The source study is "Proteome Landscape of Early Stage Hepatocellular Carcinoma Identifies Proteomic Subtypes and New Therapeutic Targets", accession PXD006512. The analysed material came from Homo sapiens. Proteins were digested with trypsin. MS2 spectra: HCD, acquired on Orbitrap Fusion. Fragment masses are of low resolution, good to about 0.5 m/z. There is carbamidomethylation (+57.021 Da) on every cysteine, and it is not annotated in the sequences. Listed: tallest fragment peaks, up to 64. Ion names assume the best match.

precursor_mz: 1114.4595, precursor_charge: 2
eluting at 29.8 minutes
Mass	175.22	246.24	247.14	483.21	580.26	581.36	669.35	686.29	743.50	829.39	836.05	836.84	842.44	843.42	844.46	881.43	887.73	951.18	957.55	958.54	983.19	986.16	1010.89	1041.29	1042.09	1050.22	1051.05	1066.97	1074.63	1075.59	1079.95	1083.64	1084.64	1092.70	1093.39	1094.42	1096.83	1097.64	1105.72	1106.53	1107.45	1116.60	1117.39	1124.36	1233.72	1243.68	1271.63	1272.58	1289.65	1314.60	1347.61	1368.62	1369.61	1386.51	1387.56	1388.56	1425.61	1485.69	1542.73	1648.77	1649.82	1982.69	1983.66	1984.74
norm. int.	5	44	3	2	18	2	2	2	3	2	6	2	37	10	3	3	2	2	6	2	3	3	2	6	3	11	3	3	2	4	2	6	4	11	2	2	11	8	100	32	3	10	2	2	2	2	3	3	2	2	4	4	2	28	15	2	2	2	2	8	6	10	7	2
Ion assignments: y1 +R = 175.22; y2 +A = 246.24; y6 = 686.29; y7 +G = 743.50; y8 +V = 842.44; y9 +D = 957.55; y12 +NFE = 1347.61; y15 +ATE = 1648.77; y19^2+ = 986.16; y20^2+ +Q = 1050.22; b6 = 580.26; b9 +ATE = 881.43; b12 +NFE = 1271.63; b13 +D = 1386.51; b14 +V = 1485.69; b15 +G = 1542.73; b19 = 1982.69; y6-NH3 = 669.35; b13-H2O = 1368.62; prec-H2O^2+ = 1105.72; b6 isotope = 581.36; y8 isotope = 843.42; y9 isotope = 958.54; b12 isotope = 1272.58; b13 isotope = 1387.56; y15 isotope = 1649.82; b19 isotope = 1983.66
Possible identities:
1) EQAGGDATENFEDVGHSTDAR and a sodium ion in place of a proton (+21.982 Da), position not fixed by the fragments (prob. 0.90)